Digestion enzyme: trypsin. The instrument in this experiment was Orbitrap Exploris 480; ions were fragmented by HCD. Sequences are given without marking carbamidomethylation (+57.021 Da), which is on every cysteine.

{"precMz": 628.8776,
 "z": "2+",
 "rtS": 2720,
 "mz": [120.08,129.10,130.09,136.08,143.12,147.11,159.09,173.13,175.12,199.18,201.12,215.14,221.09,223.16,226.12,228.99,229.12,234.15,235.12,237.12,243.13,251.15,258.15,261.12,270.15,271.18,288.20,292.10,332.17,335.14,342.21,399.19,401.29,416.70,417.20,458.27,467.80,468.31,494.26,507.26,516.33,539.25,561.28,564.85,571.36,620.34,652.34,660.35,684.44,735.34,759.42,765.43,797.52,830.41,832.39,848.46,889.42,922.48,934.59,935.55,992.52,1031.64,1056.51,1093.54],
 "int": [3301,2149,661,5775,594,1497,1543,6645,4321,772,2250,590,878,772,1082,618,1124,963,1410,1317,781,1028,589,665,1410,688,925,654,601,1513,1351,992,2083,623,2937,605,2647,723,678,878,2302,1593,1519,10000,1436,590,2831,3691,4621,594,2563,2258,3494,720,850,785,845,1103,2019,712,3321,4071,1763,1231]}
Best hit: GAPPHIIIVPSR (confidence 0.99)
PTMs: none | Neutral mass: 1255.741 Da | Cleavage: one end was not made by the enzyme | Order taken from the database: G1-A2, V9-S11
Peak assignments:
y(1)	175.12
b(3)	226.12
internal PPH	332.17
y(4)	458.27
y(8)++	467.80
y(9)++	516.33
y(10)++	564.85
y(5)	571.36
y(6)	684.44
y(7)	797.52
y(8)	934.59
y(9)	1031.64